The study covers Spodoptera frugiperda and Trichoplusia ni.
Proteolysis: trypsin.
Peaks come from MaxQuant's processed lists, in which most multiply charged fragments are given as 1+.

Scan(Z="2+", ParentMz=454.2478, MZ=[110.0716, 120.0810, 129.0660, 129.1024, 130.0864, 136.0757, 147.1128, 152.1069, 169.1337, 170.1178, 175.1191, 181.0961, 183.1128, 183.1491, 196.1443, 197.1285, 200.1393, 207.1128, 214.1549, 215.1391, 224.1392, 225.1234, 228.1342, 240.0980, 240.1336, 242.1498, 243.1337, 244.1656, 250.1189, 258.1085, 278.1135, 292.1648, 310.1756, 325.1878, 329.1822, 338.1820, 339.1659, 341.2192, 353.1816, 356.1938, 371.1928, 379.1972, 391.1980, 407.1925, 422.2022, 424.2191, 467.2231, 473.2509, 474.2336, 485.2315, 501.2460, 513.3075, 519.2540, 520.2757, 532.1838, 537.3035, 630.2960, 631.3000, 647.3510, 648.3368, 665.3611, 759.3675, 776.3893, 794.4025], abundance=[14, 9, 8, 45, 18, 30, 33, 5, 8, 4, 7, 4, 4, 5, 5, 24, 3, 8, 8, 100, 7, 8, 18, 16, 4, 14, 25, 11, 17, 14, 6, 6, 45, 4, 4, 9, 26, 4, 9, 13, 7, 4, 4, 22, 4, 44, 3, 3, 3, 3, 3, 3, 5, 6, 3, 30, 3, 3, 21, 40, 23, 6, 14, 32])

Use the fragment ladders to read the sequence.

The neutral mass of the precursor (m/z 454.2478, 2+) is 906.481 Da.

y series from the C-terminal end, starting value H2O + H+ (19.018):
y1 147.1128: +128.0950 = K
y2 310.1756: +163.0628 = Y
y3 424.2191: +114.0435 = N
y4 537.3035: +113.0844 = L/I
y5 665.3611: +128.0576 = Q
y6 794.4025: +129.0414 = E
Mass difference, last y ion to MH+: 113.09 = L/I

In the b series, reading runs from the N-terminus and begins at a proton (1.007):
b2 243.1337: +242.1264 = a gap that could be E + L/I, or K + N
b3 371.1928: +128.0591 = Q

The matched sequence, LEQLNYK, has a theoretical mass of 906.481 Da. Note that the steps do not separate L from I.

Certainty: high, 99%
Fragment ions:
y1-H2O 129.1024
y1-NH3 130.0864
imm Y 136.0757
y1 147.1128
int LN-CO 200.1393
int QL-CO 214.1549
a2 215.1391
b2-H2O 225.1234
int LN 228.1342
int EQ-H2O 240.0980
int QL 242.1498
b2 243.1337
int NY-CO 250.1189
int EQ 258.1085
int NY 278.1135
y2-H2O 292.1648
y2 310.1756
b3-H2O 353.1816
int QLN 356.1938
b3 371.1928
int LNY 391.1980
y3-NH3 407.1925
y3 424.2191
int EQLN 485.2315
int QLNY 519.2540
y4-NH3 520.2757
y4 537.3035
y5-NH3 648.3368
y5 665.3611
y6-H2O 776.3893
y6 794.4025